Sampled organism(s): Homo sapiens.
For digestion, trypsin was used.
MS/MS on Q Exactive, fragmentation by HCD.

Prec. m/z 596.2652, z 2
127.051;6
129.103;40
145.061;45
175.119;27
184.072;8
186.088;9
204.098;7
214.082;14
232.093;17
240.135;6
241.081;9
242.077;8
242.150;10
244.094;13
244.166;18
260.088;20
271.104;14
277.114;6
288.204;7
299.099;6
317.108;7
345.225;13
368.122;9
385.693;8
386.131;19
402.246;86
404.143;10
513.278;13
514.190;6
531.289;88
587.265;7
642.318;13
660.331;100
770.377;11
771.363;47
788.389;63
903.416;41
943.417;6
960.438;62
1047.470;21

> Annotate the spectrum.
{"175.119": "y_1 +R", "288.204": "y_2 +L", "345.225": "y_3 +G", "402.246": "y_4 +G", "531.289": "y_5 +E", "660.331": "y_6 +E", "788.389": "y_7 +Q", "903.416": "y_8 +D", "960.438": "y_9 +G", "1047.470": "y_10 +S", "145.061": "b_2 +SG", "232.093": "b_3 +S", "404.143": "b_5 +GD", "513.278": "y_5-18", "642.318": "y_6-18", "770.377": "y_7-18", "771.363": "y_7-17", "385.693": "y_7-18(2+)", "943.417": "y_9-17", "127.051": "b_2-18", "214.082": "b_3-18", "271.104": "b_4-18", "386.131": "b_5-18", "514.190": "b_6-18", "204.098": "a_3", "587.265": "p-18(2+)", "242.077": "internal SGD-18", "244.094": "internal DQ", "260.088": "internal SGD", "317.108": "internal GSGD"}

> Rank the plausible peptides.
#1 SGSGDQEEGGLR - confident

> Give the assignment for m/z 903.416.
The ion observed at m/z 903.416 is y_8. It represents the last 8 residues (DQEEGGLR), charge 1+.

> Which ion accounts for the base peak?
At m/z 660.331: y_6, corresponding to the last 6 residues (EEGGLR), charge 1+.